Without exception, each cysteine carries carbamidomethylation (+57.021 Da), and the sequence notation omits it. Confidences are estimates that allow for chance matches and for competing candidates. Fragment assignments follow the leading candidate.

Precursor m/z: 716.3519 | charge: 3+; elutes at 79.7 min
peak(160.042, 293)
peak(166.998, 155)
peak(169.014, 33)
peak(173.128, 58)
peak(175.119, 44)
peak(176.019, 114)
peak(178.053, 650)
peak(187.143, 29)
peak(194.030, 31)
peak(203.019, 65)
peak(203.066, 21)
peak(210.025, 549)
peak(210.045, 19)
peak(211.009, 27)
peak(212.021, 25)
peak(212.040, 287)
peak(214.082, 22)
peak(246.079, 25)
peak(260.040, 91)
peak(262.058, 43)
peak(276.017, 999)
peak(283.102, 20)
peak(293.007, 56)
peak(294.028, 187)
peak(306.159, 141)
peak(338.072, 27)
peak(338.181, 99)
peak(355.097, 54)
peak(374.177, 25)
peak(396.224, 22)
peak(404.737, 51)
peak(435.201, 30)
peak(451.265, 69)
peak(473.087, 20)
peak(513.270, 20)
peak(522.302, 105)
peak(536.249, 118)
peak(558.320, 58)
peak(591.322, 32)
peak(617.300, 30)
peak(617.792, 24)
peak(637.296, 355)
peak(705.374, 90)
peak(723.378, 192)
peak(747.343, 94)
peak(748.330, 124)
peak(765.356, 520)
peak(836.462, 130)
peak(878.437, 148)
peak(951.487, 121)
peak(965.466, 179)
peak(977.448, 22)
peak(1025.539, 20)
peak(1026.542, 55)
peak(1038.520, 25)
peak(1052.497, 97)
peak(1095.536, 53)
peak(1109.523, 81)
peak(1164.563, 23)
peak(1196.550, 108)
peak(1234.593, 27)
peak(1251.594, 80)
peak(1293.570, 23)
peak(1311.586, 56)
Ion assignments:
mz,ion
175.119,y1 +R
306.159,y2 +M
435.201,y3 +E
536.249,y4 +T
637.296,y5 +T
765.356,y6 +Q
878.437,y7 +I
965.466,y8 +S
1052.497,y9 +S
1109.523,y10 +G
1196.550,y11 +S
1311.586,y12 +D
338.181,b3 +LSH
451.265,b4 +L
522.302,b5 +A
723.378,b7 +SN
836.462,b8 +I
951.487,b9 +D
1038.520,b10 +S
1095.536,b11 +G
747.343,y6-H2O
748.330,y6-NH3
374.177,y6-H2O^2+
1293.570,y12-H2O
591.322,b6-H2O
1164.563,b12-H2O
1251.594,b13-H2O
173.128,a2
203.066,DS internal
Candidates, best first:
  LSHLASNIDSGSSIQTTEMR, probability 99%
Mods: none | Error: +0.7 ppm | Share of listed intensity explained: 43% | Cleavages seen: 16 of 19 | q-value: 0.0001 | Precursor neutral mass: 2146.034 Da | Stretches of unproven order: L1-H3, S6-N7

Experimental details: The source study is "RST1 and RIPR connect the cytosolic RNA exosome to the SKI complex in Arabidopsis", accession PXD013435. Sample organism: Arabidopsis thaliana. Co-immunoprecipitation proteomics in Arabidopsis flower buds to identify partners of the cytosolic RNA exosome. GFP-tagged RST1, RIPR, RRP41, RRP45B/CER7 and RRP45A were used as baits, compared with control IPs (wild type or free GFP with anti-GFP antibodies, and anti-HA IPs). Experimental condition: strain: Col-0; material: flower buds. Protease used: trypsin. Source instrument: Q Exactive.